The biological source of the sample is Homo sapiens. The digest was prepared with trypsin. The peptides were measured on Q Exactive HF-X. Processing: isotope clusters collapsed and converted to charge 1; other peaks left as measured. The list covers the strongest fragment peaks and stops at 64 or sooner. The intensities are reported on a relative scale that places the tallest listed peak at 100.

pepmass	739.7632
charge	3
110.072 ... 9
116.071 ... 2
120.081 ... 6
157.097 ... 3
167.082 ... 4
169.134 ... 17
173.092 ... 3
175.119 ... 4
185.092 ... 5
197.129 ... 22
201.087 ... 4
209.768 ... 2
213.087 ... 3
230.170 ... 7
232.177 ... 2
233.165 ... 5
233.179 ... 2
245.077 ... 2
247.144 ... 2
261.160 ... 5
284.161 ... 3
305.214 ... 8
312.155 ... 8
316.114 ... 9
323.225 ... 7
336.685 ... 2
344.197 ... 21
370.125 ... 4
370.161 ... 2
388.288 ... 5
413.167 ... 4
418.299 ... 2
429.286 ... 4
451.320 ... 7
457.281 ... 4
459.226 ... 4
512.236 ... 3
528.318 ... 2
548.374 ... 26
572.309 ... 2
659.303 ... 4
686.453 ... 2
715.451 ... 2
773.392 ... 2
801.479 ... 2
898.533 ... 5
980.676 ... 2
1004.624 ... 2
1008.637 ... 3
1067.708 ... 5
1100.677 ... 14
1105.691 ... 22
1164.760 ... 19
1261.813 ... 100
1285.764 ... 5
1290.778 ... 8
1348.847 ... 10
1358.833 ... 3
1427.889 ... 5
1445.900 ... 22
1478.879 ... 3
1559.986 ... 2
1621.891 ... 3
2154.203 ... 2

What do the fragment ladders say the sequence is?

With m/z 739.7632 and charge 3+, the precursor has a neutral mass of 2216.268 Da.

y ions: C-terminus first, starting mass water plus a proton (19.018):
y1 451.320: +432.302 = K(+304.21)
y2 548.374: +97.054 = P
y3 980.676: +432.302 = K(+304.21)
y4 1067.708: +87.032 = S
y5 1164.760: +97.052 = P
y6 1261.813: +97.053 = P
y7 1348.847: +87.034 = S
y8 1445.900: +97.053 = P
From: last y ion; to: whole peptide (MH+); difference: 771.38 = a stretch that the mass alone does not identify

We read the b series from the N-terminus, starting from a proton (1.007):
b2 201.087: +200.080 = a gap that could be A + E
b3 316.114: +115.027 = D
b4 413.167: +97.053 = P
b5 512.236: +99.069 = V
b6 659.303: +147.067 = F

Across the two ladders, b 659.303 to the complement of y 1445.900: 113.08 = L/I

That gives [200.080 Da]DPVFLPSPPSK[+304.2071]PK[+304.2071]; these steps do not settle the rest. Read L as L or I.

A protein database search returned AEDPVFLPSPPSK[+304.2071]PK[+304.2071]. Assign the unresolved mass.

- AE: calculated 200.080, observed 200.080
The peptide's calculated mass is 2216.270 Da.

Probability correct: 99%
Marked peaks:
1261.813 y6
548.374 y2
1445.900 y8
197.129 internal PV
344.197 internal PVF
1164.760 y5
169.134 internal PV-CO
1348.847 y7
316.114 b3
312.155 internal DPV
305.214 cleaved tag
451.320 y1
120.081 immonium F
261.160 internal FL
898.533 internal PSPPSK[+304.2071]
1427.889 y8-H2O
185.092 internal PS
233.165 internal FL-CO
1067.708 y4
659.303 b6
413.167 b4
201.087 b2
167.082 internal PS-H2O
459.226 internal DPVF
457.281 internal PVFL
512.236 b5
157.097 internal PS-CO
173.092 a2
213.087 internal DP
980.676 y3
247.144 internal VF
245.077 internal ED